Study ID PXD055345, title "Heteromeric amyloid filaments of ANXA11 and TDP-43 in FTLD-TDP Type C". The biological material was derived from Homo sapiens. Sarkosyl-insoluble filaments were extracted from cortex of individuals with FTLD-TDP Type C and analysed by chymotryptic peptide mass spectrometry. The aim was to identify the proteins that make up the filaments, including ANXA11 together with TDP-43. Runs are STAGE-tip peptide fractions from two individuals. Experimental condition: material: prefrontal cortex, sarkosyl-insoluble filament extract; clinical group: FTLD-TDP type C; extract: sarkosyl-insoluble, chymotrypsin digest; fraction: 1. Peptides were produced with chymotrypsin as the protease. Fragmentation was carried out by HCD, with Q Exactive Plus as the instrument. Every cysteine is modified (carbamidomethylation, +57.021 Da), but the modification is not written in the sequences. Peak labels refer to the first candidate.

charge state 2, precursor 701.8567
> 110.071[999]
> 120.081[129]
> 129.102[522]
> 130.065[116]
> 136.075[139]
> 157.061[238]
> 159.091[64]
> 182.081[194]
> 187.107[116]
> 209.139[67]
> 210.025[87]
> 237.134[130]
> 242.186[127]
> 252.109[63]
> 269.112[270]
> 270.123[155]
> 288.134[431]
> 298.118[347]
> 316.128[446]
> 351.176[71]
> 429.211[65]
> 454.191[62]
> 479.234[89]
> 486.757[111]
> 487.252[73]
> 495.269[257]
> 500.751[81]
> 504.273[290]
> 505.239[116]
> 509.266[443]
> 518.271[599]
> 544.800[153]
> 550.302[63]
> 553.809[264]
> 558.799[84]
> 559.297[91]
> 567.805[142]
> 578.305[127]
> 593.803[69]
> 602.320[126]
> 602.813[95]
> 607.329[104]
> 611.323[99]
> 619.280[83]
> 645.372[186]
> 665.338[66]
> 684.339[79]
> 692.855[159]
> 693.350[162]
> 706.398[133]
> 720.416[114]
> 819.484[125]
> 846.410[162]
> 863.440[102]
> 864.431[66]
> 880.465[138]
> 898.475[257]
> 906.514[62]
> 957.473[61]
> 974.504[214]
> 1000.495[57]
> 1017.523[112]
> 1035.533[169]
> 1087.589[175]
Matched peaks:
182.081	y1
269.112	y2
505.239	y4
619.280	y5
846.410	y7
974.504	y8
1087.589	y9
316.128	b2
429.211	b3
898.475	b7
1035.533	b8
518.271	b8^2
567.805	b9^2
611.323	b10^2
957.473	y8-NH3
298.118	b2-H2O
880.465	b7-H2O
1017.523	b8-H2O
509.266	b8-H2O^2
558.799	b9-H2O^2
559.297	b9-NH3^2
602.320	b10-H2O^2
602.813	b10-NH3^2
288.134	a2
692.855	prec-H2O^2
693.350	prec-NH3^2
187.107	int VS
209.139	int HV-CO
237.134	int HV
242.186	int LK
252.109	int NH
351.176	int NHV
479.234	int NLNH
110.071	imm H
136.075	imm Y
159.091	imm W
Shortlist:
1. EWLKNLNHVSY, 99%
Modifications: none; Calculated mass: 1401.7041 Da; Explained intensity: 65%; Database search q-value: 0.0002; Precursor neutral mass: 1401.699 Da